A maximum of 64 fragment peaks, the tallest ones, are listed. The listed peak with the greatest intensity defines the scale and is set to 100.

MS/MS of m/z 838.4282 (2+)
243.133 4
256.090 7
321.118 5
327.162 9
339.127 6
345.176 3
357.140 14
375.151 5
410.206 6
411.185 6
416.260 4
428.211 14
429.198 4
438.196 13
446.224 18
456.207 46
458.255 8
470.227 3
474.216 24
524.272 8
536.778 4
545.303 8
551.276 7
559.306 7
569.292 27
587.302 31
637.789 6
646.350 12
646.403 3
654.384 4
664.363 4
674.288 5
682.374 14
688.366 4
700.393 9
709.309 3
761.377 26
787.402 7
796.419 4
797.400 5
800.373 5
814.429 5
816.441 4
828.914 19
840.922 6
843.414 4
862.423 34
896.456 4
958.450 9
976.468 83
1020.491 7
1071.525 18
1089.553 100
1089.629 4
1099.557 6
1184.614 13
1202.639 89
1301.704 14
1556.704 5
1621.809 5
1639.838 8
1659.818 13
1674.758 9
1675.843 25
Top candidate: EGSTVILNTDTEIQR (0.99)
Molecular formula: C69H118N20O28
Precursor mass error: -0.4 ppm
Explained intensity: 72%
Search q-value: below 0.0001
Peak labels:
243.133  internal-EI
256.090  b(3)-H2O
345.176  internal-GSTV
357.140  b(4)-H2O
375.151  b(4)
416.260  y(3)
446.224  a(5)
456.207  b(5)-H2O
474.216  b(5)
545.303  y(4)
559.306  a(6)
569.292  b(6)-H2O
587.302  b(6)
646.350  y(5)
682.374  b(7)-H2O
700.393  b(7)
761.377  y(6)
796.419  b(8)-H2O
797.400  b(8)-NH3
814.429  b(8)
862.423  y(7)
958.450  y(8)-H2O
976.468  y(8)
1089.553  y(9)
1184.614  y(10)-H2O
1202.639  y(10)
1301.704  y(11)
1675.843  p

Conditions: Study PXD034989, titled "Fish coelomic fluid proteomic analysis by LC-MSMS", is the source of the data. For digestion, trypsin was used. MS used: timsTOF Pro.